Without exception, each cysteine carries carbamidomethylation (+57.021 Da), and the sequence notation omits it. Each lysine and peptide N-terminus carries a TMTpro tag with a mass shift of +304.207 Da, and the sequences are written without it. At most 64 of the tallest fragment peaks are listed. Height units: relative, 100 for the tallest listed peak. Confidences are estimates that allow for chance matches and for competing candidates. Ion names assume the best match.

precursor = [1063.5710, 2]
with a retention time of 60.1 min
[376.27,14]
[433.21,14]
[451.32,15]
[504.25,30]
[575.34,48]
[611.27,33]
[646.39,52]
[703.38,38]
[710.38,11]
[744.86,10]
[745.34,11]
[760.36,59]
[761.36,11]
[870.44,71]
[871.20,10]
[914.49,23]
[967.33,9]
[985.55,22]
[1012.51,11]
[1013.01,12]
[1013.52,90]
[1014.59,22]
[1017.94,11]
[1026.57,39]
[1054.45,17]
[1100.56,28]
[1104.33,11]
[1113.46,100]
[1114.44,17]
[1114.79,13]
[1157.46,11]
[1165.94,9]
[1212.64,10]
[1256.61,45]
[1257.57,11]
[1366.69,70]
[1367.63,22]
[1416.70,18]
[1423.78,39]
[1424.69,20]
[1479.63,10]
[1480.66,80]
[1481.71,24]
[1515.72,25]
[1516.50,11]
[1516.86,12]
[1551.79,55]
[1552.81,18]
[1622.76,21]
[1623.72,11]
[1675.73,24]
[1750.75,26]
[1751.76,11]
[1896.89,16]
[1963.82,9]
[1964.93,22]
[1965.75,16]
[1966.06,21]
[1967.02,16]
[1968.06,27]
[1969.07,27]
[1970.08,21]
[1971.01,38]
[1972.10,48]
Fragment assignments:
451.32  y1
611.27  y2
710.38  y3
870.44  y4
1026.57  y6
1113.46  y7
1212.64  y8
1366.69  y10
1423.78  y11
1480.66  y12
1551.79  y13
1622.76  y14
1750.75  y16
376.27  b1
433.21  b2
504.25  b3
575.34  b4
646.39  b5
703.38  b6
760.36  b7
914.49  b9
1013.52  b10
1100.56  b11
1157.46  b12
1256.61  b13
1416.70  b14
1515.72  b15
1675.73  b16
985.55  a10
1054.45  prec-H2O++
761.36  b7 M+1
1014.59  b10 M+1
1114.44  y7 M+1
1257.57  b13 M+1
1367.63  y10 M+1
1424.69  y11 M+1
1481.71  y12 M+1
1552.81  y13 M+1
1623.72  y14 M+1
1751.76  y16 M+1
Assignment: AGAAAGGPGVSGVCVCK
Confidence: very high, 99%
Lower-ranked matches: none
Modifications: only the fixed ones
Matched intensity: 76%
Cleavages seen: 15 of 16
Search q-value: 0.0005
Source protein: Insulin-like growth factor-binding protein 7 (IGFBP7, F6QI33)
Protein positions: 171-187

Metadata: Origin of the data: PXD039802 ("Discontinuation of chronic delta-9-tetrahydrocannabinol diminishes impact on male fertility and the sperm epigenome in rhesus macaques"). The analysed material came from Macaca mulatta. The sample: run type: fraction series; material: seminal fluid; mixed conditions: pre-THC, moderate THC, heavy THC and post-discontinuation samples plus pooled reference. The proteins underwent trypsin digestion. The data come from Orbitrap Fusion. Fragment tolerance: 0.5 m/z.